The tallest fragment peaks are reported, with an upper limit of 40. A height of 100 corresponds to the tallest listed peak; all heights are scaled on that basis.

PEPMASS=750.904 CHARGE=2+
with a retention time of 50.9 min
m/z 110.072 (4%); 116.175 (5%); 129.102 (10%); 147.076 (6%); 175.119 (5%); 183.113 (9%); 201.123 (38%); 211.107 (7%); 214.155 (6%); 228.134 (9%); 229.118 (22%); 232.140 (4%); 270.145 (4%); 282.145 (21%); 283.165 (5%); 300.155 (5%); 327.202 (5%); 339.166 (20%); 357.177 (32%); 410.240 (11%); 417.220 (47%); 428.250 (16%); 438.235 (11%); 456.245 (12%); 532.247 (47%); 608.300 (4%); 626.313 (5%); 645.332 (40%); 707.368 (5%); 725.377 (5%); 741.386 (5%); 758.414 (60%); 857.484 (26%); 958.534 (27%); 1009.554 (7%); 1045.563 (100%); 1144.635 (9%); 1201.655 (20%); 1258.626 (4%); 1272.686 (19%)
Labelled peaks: 175.119 -> y1; 201.123 -> a2; 211.107 -> b2-H2O; 228.134 -> VAG internal; 229.118 -> b2; 232.140 -> y2; 282.145 -> b3-H2O; 300.155 -> b3; 327.202 -> VAGV internal; 339.166 -> b4-H2O; 357.177 -> b4; 417.220 -> y4; 428.250 -> a5; 438.235 -> b5-H2O; 456.245 -> b5; 532.247 -> y5; 626.313 -> b7-H2O; 645.332 -> y6; 725.377 -> b8-H2O; 741.386 -> y7-NH3; 758.414 -> y7; 857.484 -> y8; 958.534 -> y9; 1045.563 -> y10; 1144.635 -> y11; 1201.655 -> y12; 1272.686 -> y13
Top hit: EVAGVSTVILN[Deamidated]GQGR
Reliability: 0.99
Other possibilities: none
Mods: deamidation on N11 | Chemical formula: C63H109N19O23 | Theoretical neutral mass: 1499.7944 Da | Share of listed intensity explained: 88% | From protein: SAM-dependent methyltransferase (Pden_1954, A1B3F2) | Precursor neutral mass: 1499.793 Da | Residues whose order the peaks leave open: E1-V2, G12-Q13

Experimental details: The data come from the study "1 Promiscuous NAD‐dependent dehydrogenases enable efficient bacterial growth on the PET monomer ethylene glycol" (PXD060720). Material from Paracoccus denitrificans SD1 was analysed. Experimental condition: material: cells. Peptides were produced with trypsin as the protease. The spectra come from Orbitrap Exploris 480, and fragmentation was by HCD.